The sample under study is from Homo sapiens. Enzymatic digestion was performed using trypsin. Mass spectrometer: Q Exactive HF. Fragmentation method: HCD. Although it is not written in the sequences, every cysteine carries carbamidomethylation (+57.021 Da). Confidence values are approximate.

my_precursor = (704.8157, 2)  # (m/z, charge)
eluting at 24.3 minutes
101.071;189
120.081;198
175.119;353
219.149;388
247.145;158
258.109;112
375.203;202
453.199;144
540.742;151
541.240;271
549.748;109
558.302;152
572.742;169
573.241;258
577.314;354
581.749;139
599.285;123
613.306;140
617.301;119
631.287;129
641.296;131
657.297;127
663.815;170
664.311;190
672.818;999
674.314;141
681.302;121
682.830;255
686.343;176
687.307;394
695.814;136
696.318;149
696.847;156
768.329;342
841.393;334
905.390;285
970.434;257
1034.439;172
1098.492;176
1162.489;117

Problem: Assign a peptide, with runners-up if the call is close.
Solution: FVQEHSSSQGM(+15.99)R [0.99]

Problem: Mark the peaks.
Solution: 101.071 is immonium Q | 120.081 is immonium F | 175.119 is y1 | 219.149 is a2 | 247.145 is b2 | 375.203 is b3 | 453.199 is y8^2 | 549.748 is y10-CH4SO^2 | 572.742 is y10-H2O^2 | 573.241 is y10-NH3^2 | 581.749 is y10^2 | 599.285 is y11-CH4SO^2 | 617.301 is y6-CH4SO | 631.287 is y11^2 | 672.818 is precursor-CH4SO^2 | 681.302 is y6 | 695.814 is precursor-H2O^2 | 696.318 is precursor-H2O^2 13C | 768.329 is y7 | 841.393 is y8-CH4SO | 905.390 is y8 | 970.434 is y9-CH4SO | 1034.439 is y9 | 1098.492 is y10-CH4SO | 1162.489 is y10